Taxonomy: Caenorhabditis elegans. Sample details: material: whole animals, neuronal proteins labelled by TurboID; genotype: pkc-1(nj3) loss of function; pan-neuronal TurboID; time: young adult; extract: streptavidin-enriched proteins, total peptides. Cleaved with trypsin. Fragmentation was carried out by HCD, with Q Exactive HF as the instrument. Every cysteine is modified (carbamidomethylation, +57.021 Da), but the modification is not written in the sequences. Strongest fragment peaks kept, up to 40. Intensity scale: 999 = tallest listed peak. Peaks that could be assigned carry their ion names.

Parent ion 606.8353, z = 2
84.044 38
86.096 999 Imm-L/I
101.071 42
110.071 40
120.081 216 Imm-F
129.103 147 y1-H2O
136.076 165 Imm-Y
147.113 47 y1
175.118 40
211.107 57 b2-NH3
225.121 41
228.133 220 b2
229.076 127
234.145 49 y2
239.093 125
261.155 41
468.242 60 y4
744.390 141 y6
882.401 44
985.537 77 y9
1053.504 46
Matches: {"INAGLYIFSSK": 0.99}
Share of listed intensity explained: 79%; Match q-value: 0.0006; Protein match: Mannose-1-phosphate guanylyltransferase catalytic subunit beta (tag-335, A3QMC8); Residues: 170-180; Neutral mass: 1211.656 Da; Residues the ladder does not order: I1-N2, A3-L5, Y6-I7, F8-S9